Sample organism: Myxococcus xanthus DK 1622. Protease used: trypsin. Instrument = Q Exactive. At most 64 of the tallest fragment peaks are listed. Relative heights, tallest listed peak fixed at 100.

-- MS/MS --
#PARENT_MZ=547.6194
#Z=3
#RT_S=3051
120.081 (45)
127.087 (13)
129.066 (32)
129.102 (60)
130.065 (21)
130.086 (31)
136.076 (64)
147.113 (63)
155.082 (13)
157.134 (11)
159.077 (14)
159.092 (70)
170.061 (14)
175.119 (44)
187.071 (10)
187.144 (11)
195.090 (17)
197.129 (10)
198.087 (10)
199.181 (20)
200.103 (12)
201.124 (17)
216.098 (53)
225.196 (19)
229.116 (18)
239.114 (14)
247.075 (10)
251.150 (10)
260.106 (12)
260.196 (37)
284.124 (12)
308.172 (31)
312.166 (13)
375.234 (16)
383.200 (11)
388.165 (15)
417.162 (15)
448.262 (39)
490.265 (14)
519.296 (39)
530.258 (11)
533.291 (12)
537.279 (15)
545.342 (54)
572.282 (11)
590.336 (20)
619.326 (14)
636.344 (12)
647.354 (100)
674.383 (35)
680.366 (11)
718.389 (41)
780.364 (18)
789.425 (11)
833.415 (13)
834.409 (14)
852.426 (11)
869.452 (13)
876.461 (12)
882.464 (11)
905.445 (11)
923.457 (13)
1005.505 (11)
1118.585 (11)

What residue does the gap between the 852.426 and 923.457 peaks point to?
The step is 71.031; alanine (A) has residue mass 71.037 and matches it.

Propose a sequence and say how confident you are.
TNLGHLESAAGAAGMIK [0.99]

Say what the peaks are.
129.102 is y1-18 | 130.086 is y1-17 | 147.113 is y1 | 198.087 is b2-18 | 200.103 is int(AAG) | 216.098 is b2 | 260.106 is int(AGM) | 260.196 is y2 | 308.172 is int(LGH) | 383.200 is b7^2 | 448.262 is y4 | 519.296 is y5 | 590.336 is y6 | 619.326 is b6-17 | 636.344 is b6 | 647.354 is y7 | 718.389 is y8 | 789.425 is y9 | 834.409 is b8-18 | 852.426 is b8 | 876.461 is y10 | 905.445 is b9-18 | 923.457 is b9 | 1005.505 is y11 | 1118.585 is y12

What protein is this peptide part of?
Polyketide synthase (MXAN_4292, Q1D4F6), residues 374 to 390.